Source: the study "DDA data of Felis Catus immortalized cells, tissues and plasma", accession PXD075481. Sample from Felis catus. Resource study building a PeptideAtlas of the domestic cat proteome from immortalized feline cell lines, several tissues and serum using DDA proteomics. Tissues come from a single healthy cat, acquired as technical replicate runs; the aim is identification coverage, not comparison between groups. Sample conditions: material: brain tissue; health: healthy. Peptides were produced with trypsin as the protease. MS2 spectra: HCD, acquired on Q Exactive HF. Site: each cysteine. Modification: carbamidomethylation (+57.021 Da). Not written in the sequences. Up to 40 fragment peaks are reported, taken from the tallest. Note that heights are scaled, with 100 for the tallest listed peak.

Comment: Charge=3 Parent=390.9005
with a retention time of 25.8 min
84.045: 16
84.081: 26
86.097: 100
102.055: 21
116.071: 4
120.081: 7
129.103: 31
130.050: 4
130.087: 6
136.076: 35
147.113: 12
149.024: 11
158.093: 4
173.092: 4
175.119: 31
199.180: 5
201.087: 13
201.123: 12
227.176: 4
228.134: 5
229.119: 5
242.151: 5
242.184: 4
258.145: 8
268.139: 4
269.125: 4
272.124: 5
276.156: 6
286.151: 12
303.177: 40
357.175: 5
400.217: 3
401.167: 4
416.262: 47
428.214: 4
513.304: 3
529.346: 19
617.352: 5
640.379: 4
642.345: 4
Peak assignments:
- immonium E-H2O, 84.045
- immonium K-NH3, 84.081
- immonium L/I, 86.097
- immonium E, 102.055
- y1-NH3+, 158.093
- internal AE-CO, 173.092
- y1+, 175.119
- internal LL-CO, 199.180
- internal AE, 201.087
- internal LL, 227.176
- internal LQ, 242.151
- b2+, 242.184
- internal AEA, 272.124
- y2-NH3+, 286.151
- y2+, 303.177
- internal KAEA, 400.217
- internal AEAE, 401.167
- y3+, 416.262
- b5+, 513.304
- y4+, 529.346
- y5-H2O+, 640.379
- b6+, 642.345
Call: LKAEAELLQR, 0.99
PTMs: none
Formula: C51H91N15O16
Monoisotopic mass: 1169.6768 Da
Precursor error: +2.4 ppm
Intensity explained: 69%
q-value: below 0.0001
Organism: Felis catus
Precursor neutral mass: 1169.680 Da
Residues the ladder does not order: L1-K2, A3-A5